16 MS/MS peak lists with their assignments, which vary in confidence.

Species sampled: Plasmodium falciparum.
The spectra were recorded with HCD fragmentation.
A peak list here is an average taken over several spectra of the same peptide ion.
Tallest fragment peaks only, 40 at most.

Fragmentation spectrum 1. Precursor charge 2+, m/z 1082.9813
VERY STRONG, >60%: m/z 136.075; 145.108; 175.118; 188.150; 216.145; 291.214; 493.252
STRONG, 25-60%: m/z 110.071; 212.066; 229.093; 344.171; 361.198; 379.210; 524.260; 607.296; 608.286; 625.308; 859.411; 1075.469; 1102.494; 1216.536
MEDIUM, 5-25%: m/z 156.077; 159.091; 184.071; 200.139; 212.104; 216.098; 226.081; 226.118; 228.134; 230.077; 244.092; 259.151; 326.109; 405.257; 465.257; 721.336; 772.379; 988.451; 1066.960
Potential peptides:
* (+144.10)-AYNNNNNNNESFTYWR 99%
Elemental formula: C91[13C]3H129N28[15N]O31
Peak assignments:
| m/z | ion |
|---|---|
| 175.118 | y_1 |
| 361.198 | y_2 |
| 524.260 | y_3 |
| 625.308 | y_4 |
| 772.379 | y_5 |
| 859.411 | y_6 |
| 988.451 | y_7 |
| 1102.494 | y_8 |
| 1216.536 | y_9 |
| 216.145 | b_1 |
| 379.210 | b_2 |
| 493.252 | b_3 |
| 607.296 | b_4 |
| 721.336 | b_5 |
| 344.171 | y_2-NH3 |
| 608.286 | y_4-NH3 |
| 188.150 | a_1 |
| 465.257 | a_3 |
| 216.098 | NE-CO internal |
| 226.081 | NE-H2O internal |
| 229.093 | NN internal |
| 244.092 | NE internal |
| 136.075 | Imm-Y |
| 159.091 | Imm-W |
| 145.108 | tag ion |

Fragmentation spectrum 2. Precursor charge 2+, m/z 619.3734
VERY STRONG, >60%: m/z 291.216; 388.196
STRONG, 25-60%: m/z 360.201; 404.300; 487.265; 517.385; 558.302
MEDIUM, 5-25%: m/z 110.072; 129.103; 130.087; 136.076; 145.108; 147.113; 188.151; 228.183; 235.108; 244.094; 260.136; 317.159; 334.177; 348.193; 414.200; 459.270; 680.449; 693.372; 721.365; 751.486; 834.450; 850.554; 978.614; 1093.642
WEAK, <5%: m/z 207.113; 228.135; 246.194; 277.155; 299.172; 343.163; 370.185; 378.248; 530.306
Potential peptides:
* (+144.10)-DGAVAYLLK(+144.10) 99%
Elemental formula: C52[13C]6H96N12[15N]2O15
Peak assignments:
| m/z | ion |
|---|---|
| 291.216 | y_1 |
| 404.300 | y_2 |
| 517.385 | y_3 |
| 680.449 | y_4 |
| 751.486 | y_5 |
| 850.554 | y_6 |
| 978.614 | y_8 |
| 260.136 | b_1 |
| 317.159 | b_2 |
| 388.196 | b_3 |
| 487.265 | b_4 |
| 558.302 | b_5 |
| 721.365 | b_6 |
| 834.450 | b_7 |
| 370.185 | b_3-H2O |
| 360.201 | a_3 |
| 459.270 | a_4 |
| 530.306 | a_5 |
| 693.372 | a_6 |
| 207.113 | AY-CO internal |
| 228.135 | GAV internal |
| 235.108 | AY internal |
| 277.155 | YL internal |
| 299.172 | GAVA internal |
| 334.177 | VAY internal |
| 348.193 | AYL internal |
| 136.076 | Imm-Y |
| 145.108 | tag ion |

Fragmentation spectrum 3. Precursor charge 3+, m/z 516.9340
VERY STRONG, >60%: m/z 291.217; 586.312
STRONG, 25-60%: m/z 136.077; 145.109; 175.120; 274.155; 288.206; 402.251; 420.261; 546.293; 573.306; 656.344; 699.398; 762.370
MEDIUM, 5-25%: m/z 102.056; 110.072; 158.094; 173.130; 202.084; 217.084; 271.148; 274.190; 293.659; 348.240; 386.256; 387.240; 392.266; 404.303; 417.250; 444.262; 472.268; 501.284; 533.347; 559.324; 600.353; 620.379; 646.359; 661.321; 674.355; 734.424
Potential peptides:
* (+144.10)-ELGETLTDEELR 99%
Elemental formula: C62[13C]3H109N16[15N]O26
Peak assignments:
| m/z | ion |
|---|---|
| 175.120 | y_1 |
| 288.206 | y_2 |
| 417.250 | y_3 |
| 546.293 | y_4 |
| 661.321 | y_5 |
| 762.370 | y_6 |
| 274.155 | b_1 |
| 387.240 | b_2 |
| 444.262 | b_3 |
| 573.306 | b_4 |
| 674.355 | b_5 |
| 158.094 | y_1-NH3 |
| 656.344 | b_5-H2O |
| 646.359 | a_5 |
| 102.056 | Imm-E |
| 145.109 | tag ion |

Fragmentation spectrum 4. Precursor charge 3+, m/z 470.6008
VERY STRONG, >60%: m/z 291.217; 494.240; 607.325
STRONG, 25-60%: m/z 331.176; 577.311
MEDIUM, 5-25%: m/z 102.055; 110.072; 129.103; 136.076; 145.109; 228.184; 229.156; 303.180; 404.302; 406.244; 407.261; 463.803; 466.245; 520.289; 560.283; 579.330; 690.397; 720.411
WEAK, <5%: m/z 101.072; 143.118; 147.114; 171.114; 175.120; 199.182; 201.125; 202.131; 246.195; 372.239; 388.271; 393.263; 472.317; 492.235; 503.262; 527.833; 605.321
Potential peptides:
* (+144.10)-GEYLILGNDK(+144.10) 99%
Elemental formula: C58[13C]6H104N14[15N]2O19
Peak assignments:
| m/z | ion |
|---|---|
| 291.217 | y_1 |
| 406.244 | y_2 |
| 520.289 | y_3 |
| 577.311 | y_4 |
| 690.397 | y_5 |
| 202.131 | b_1 |
| 331.176 | b_2 |
| 494.240 | b_3 |
| 607.325 | b_4 |
| 720.411 | b_5 |
| 503.262 | y_3-NH3 |
| 560.283 | y_4-NH3 |
| 303.180 | a_2 |
| 466.245 | a_3 |
| 579.330 | a_4 |
| 143.118 | LG-CO internal |
| 171.114 | LG internal |
| 102.055 | Imm-E |
| 136.076 | Imm-Y |
| 145.109 | tag ion |

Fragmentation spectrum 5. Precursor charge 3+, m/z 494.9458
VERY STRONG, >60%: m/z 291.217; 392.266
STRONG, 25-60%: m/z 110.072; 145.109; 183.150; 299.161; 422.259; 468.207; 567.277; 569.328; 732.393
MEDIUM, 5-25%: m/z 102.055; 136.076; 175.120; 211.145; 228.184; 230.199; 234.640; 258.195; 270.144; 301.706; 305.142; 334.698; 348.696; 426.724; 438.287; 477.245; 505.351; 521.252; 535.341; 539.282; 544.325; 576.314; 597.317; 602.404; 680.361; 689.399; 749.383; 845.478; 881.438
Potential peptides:
* (+144.10)-C(+57.02)YVISNPITK(+144.10) 99%
Elemental formula: C61[13C]6H111N15[15N]2O18S
Peak assignments:
| m/z | ion |
|---|---|
| 291.217 | y_1 |
| 392.266 | y_2 |
| 505.351 | y_3 |
| 602.404 | y_4 |
| 301.706 | y_4 2+ |
| 305.142 | b_1 |
| 468.207 | b_2 |
| 567.277 | b_3 |
| 680.361 | b_4 |
| 881.438 | b_6 |
| 749.383 | b_5-H2O |
| 539.282 | a_3 |
| 183.150 | PI-CO internal |
| 211.145 | PI internal |
| 136.076 | Imm-Y |
| 145.109 | tag ion |

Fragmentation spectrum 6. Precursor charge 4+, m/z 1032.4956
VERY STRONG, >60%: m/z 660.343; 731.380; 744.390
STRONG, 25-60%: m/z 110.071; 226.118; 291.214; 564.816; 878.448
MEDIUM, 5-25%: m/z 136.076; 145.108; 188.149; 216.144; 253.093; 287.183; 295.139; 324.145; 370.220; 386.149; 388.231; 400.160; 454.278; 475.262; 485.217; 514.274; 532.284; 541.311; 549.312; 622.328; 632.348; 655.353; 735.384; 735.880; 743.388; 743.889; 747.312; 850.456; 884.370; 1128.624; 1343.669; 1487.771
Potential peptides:
* (+144.10)-AATSGQAFPQC(+57.02)VFDHWSVLYDDPFDSNK(+144.10)NSYK(+144.10) 90%
Elemental formula: C178[13C]9H268N45[15N]3O56S
Peak assignments:
| m/z | ion |
|---|---|
| 291.214 | y_1 |
| 454.278 | y_2 |
| 541.311 | y_3 |
| 655.353 | y_4 |
| 1128.624 | y_7 |
| 564.816 | y_7 2+ |
| 622.328 | y_8 2+ |
| 1487.771 | y_10 |
| 744.390 | y_10 2+ |
| 216.144 | b_1 |
| 287.183 | b_2 |
| 388.231 | b_3 |
| 475.262 | b_4 |
| 532.284 | b_5 |
| 660.343 | b_6 |
| 731.380 | b_7 |
| 878.448 | b_8 |
| 735.384 | y_10-H2O 2+ |
| 735.880 | y_10-NH3 2+ |
| 370.220 | b_3-H2O |
| 514.274 | b_5-H2O |
| 188.149 | a_1 |
| 632.348 | a_6 |
| 850.456 | a_8 |
| 226.118 | PQ internal |
| 253.093 | DH internal |
| 324.145 | HW internal |
| 386.149 | PQC(+57.02) internal |
| 400.160 | FDH internal |
| 485.217 | PQC(+57.02)V internal |
| 747.312 | PQC(+57.02)VFD internal |
| 110.071 | Imm-H |
| 136.076 | Imm-Y |
| 145.108 | tag ion |

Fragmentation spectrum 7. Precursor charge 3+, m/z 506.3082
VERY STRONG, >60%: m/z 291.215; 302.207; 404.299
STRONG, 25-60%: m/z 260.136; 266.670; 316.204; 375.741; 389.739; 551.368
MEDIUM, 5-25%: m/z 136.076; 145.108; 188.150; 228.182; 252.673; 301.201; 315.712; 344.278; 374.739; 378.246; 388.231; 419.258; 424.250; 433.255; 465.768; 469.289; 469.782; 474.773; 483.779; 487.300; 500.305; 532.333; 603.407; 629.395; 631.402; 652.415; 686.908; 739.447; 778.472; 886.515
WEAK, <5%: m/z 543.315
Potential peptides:
* (+144.10)-DK(+144.10)VFSTFLK(+144.10) 99%
Elemental formula: C64[13C]9H117N14[15N]3O17
Peak assignments:
| m/z | ion |
|---|---|
| 291.215 | y_1 |
| 404.299 | y_2 |
| 551.368 | y_3 |
| 652.415 | y_4 |
| 739.447 | y_5 |
| 886.515 | y_6 |
| 629.395 | y_8 2+ |
| 260.136 | b_1 |
| 532.333 | b_2 |
| 266.670 | b_2 2+ |
| 631.402 | b_3 |
| 316.204 | b_3 2+ |
| 778.472 | b_4 |
| 389.739 | b_4 2+ |
| 433.255 | b_5 2+ |
| 483.779 | b_6 2+ |
| 424.250 | b_5-H2O 2+ |
| 474.773 | b_6-H2O 2+ |
| 603.407 | a_3 |
| 500.305 | prec-H2O 3+ |
| 145.108 | tag ion |

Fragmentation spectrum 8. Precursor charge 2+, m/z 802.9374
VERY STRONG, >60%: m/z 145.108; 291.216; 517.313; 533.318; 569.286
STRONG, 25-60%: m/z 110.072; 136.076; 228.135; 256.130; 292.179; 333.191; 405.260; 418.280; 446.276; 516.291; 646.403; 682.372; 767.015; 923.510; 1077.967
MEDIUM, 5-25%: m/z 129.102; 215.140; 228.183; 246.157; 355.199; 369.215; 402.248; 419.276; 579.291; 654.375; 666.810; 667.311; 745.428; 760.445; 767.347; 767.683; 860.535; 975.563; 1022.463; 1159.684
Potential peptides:
* (+144.10)-FYNIYNLQNK(+144.10) 99%
Elemental formula: C70[13C]6H113N17[15N]2O19
Peak assignments:
| m/z | ion |
|---|---|
| 291.216 | y_1 |
| 405.260 | y_2 |
| 533.318 | y_3 |
| 646.403 | y_4 |
| 760.445 | y_5 |
| 923.510 | y_6 |
| 292.179 | b_1 |
| 569.286 | b_3 |
| 682.372 | b_4 |
| 516.291 | y_3-NH3 |
| 654.375 | a_4 |
| 136.076 | Imm-Y |
| 145.108 | tag ion |

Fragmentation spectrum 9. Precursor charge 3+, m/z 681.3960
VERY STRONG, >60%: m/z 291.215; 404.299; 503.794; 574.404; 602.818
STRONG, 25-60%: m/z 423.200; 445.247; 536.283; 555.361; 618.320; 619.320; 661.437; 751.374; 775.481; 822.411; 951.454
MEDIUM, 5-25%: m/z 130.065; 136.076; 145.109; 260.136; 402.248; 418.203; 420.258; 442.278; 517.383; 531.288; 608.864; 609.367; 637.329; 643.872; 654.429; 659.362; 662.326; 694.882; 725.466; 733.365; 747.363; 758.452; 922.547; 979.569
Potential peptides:
* (+144.10)-DIK(+144.10)EDSIDLAVIAVPR 90%
Elemental formula: C85[13C]6H156N22[15N]2O28
Peak assignments:
| m/z | ion |
|---|---|
| 442.278 | y_4 |
| 555.361 | y_5 |
| 654.429 | y_6 |
| 725.466 | y_7 |
| 260.136 | b_1 |
| 445.247 | b_5 2+ |
| 602.818 | b_8 2+ |
| 659.362 | b_9 2+ |
| 694.882 | b_10 2+ |
| 145.109 | tag ion |

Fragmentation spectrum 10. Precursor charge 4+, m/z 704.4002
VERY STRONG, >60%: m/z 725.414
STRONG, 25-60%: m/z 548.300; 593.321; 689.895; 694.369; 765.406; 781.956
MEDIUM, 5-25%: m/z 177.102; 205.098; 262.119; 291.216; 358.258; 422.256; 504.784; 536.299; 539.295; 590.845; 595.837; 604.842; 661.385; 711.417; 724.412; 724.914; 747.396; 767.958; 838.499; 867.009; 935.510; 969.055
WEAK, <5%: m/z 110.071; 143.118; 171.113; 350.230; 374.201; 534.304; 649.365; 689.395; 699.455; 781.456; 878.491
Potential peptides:
* (+144.10)-AGLPVSTTHSIIGALLGFGLATGNMK(+144.10) 99%
Elemental formula: C121[13C]6H212N32[15N]2O35S
Peak assignments:
| m/z | ion |
|---|---|
| 291.216 | y_1 |
| 422.256 | y_2 |
| 536.299 | y_3 |
| 593.321 | y_4 |
| 694.369 | y_5 |
| 765.406 | y_6 |
| 878.491 | y_7 |
| 935.510 | y_8 |
| 504.784 | b_9 2+ |
| 548.300 | b_10 2+ |
| 604.842 | b_11 2+ |
| 661.385 | b_12 2+ |
| 689.895 | b_13 2+ |
| 725.414 | b_14 2+ |
| 781.956 | b_15 2+ |
| 838.499 | b_16 2+ |
| 867.009 | b_17 2+ |
| 969.055 | b_19 2+ |
| 374.201 | y_6-H2O 2+ |
| 539.295 | b_10-H2O 2+ |
| 595.837 | b_11-H2O 2+ |
| 358.258 | a_3 |
| 143.118 | GL-CO internal |
| 171.113 | GL internal |
| 177.102 | GF-CO internal |
| 205.098 | GF internal |
| 262.119 | GFG internal |
| 110.071 | Imm-H |

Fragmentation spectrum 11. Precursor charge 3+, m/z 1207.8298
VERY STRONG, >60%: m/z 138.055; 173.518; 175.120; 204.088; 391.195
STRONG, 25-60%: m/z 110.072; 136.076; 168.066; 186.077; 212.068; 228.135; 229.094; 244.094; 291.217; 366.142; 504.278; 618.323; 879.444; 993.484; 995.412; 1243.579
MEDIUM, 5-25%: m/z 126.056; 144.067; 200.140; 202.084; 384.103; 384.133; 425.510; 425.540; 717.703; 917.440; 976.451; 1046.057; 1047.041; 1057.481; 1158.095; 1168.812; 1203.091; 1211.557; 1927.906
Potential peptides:
* (+144.10)-FNNMNDDYSNQNNM(+15.99)NSNSNSYNNFNITDR 80%
* (+144.10)-FNNM(+15.99)NDDYSNQNNMNSNSNSYNNFNITDR 10%
Peak assignments (best match):
| m/z | ion |
|---|---|
| 175.120 | y_1 |
| 391.195 | y_3 |
| 504.278 | y_4 |
| 618.323 | y_5 |
| 879.444 | y_7 |
| 993.484 | y_8 |
| 1243.579 | y_10 |
| 995.412 | b_7 |
| 976.451 | y_8-NH3 |
| 136.076 | Imm-Y |

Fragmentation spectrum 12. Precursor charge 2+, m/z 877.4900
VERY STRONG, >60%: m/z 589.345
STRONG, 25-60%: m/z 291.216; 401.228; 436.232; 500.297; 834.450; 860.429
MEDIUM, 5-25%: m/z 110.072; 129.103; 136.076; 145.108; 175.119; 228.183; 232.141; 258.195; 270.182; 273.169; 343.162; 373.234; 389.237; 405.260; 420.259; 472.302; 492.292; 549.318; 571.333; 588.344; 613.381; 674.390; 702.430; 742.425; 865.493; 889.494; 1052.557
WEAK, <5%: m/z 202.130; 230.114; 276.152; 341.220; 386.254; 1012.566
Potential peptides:
* (+144.10)-GAQVLEFYIPSNK(+144.10) 99%
Elemental formula: C76[13C]6H128N18[15N]2O22
Peak assignments:
| m/z | ion |
|---|---|
| 291.216 | y_1 |
| 405.260 | y_2 |
| 492.292 | y_3 |
| 589.345 | y_4 |
| 702.430 | y_5 |
| 865.493 | y_6 |
| 1012.566 | y_7 |
| 202.130 | b_1 |
| 273.169 | b_2 |
| 401.228 | b_3 |
| 500.297 | b_4 |
| 613.381 | b_5 |
| 742.425 | b_6 |
| 889.494 | b_7 |
| 1052.557 | b_8 |
| 571.333 | y_4-H2O |
| 373.234 | a_3 |
| 472.302 | a_4 |
| 341.220 | QVL internal |
| 136.076 | Imm-Y |
| 145.108 | tag ion |

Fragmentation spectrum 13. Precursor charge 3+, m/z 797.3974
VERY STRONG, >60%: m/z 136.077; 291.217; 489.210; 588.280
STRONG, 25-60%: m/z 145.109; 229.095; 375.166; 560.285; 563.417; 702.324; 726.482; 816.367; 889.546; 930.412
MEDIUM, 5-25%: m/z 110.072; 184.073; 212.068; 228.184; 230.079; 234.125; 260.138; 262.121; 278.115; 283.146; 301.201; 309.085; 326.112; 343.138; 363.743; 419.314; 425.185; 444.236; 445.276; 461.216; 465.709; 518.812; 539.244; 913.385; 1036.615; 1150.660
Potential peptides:
* (+144.10)-DDNVNNNFYNFYYK(+144.10)K(+144.10) 99%
Elemental formula: C102[13C]9H156N25[15N]3O31
Peak assignments:
| m/z | ion |
|---|---|
| 291.217 | y_1 |
| 563.417 | y_2 |
| 726.482 | y_3 |
| 363.743 | y_3 2+ |
| 889.546 | y_4 |
| 445.276 | y_4 2+ |
| 1036.615 | y_5 |
| 518.812 | y_5 2+ |
| 1150.660 | y_6 |
| 260.138 | b_1 |
| 375.166 | b_2 |
| 489.210 | b_3 |
| 588.280 | b_4 |
| 702.324 | b_5 |
| 816.367 | b_6 |
| 930.412 | b_7 |
| 913.385 | b_7-NH3 |
| 461.216 | a_3 |
| 560.285 | a_4 |
| 229.095 | NN internal |
| 230.079 | DN internal |
| 234.125 | NF-CO internal |
| 262.121 | NF internal |
| 278.115 | YN internal |
| 343.138 | NNN internal |
| 425.185 | NFY internal |
| 136.077 | Imm-Y |
| 145.109 | tag ion |

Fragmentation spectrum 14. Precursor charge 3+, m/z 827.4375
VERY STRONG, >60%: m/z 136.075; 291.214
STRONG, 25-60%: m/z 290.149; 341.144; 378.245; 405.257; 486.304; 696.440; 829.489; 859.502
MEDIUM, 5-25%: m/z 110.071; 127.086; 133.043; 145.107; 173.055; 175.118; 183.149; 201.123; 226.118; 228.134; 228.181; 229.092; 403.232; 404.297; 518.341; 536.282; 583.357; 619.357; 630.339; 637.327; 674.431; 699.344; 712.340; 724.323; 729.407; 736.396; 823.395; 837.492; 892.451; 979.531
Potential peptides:
* (+144.10)-APVM(+15.99)AVVVNNIDTLM(+15.99)VSGDSK(+144.10) 90%
Elemental formula: C100[13C]6H182N26[15N]2O35S2
Peak assignments:
| m/z | ion |
|---|---|
| 291.214 | y_1 |
| 378.245 | y_2 |
| 637.327 | y_5 |
| 736.396 | y_6 |
| 630.339 | b_5 |
| 729.407 | b_6 |
| 145.107 | tag ion |

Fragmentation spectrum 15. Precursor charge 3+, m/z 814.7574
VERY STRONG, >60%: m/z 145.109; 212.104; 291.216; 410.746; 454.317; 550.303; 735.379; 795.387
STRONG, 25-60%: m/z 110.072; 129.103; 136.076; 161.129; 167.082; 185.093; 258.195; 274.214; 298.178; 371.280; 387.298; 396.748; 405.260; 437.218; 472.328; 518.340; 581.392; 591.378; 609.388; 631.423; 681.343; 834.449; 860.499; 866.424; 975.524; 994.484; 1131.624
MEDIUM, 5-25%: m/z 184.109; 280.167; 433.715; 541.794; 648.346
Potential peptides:
* (+144.10)-EYIMNAQFGLPSIVSNENK(+144.10) 99%
Elemental formula: C103[13C]6H172N26[15N]2O33S
Peak assignments:
| m/z | ion |
|---|---|
| 291.216 | y_1 |
| 405.260 | y_2 |
| 648.346 | y_4 |
| 735.379 | y_5 |
| 834.449 | y_6 |
| 1131.624 | y_9 |
| 437.218 | b_2 |
| 550.303 | b_3 |
| 681.343 | b_4 |
| 795.387 | b_5 |
| 866.424 | b_6 |
| 994.484 | b_7 |
| 280.167 | LPS-H2O internal |
| 298.178 | LPS internal |
| 136.076 | Imm-Y |
| 145.109 | tag ion |

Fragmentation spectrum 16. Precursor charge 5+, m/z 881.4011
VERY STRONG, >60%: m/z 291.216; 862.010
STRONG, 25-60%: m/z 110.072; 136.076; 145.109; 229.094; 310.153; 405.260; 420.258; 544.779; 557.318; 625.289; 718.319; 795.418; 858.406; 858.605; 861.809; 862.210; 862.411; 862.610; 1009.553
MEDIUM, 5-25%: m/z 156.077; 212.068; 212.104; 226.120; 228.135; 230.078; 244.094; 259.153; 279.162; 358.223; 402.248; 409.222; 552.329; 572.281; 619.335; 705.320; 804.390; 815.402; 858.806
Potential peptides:
* (+144.10)-DSTQEVEDNIK(+144.10)DS(+79.97)IEGNK(+144.10)DDNANISNDDEEHEK(+144.10) 30%
* (+144.10)-DSTQEVEDNIK(+144.10)DSIEGNK(+144.10)DDNANIS(+79.97)NDDEEHEK(+144.10) 25%
Peak assignments (best match):
| m/z | ion |
|---|---|
| 291.216 | y_1 |
| 420.258 | y_2 |
| 557.318 | y_3 |
| 279.162 | y_3 2+ |
| 815.402 | y_5 |
| 705.320 | b_5 |
| 804.390 | b_6 |
| 402.248 | y_2-H2O |
| 861.809 | prec-H3PO4 5+ |
| 110.072 | Imm-H |
| 145.109 | tag ion |
| 862.010 | prec-H3PO4 5+ 13C |
| 862.210 | prec-H3PO4 5+ 13C2 |
| 862.411 | prec-H3PO4 5+ 13C3 |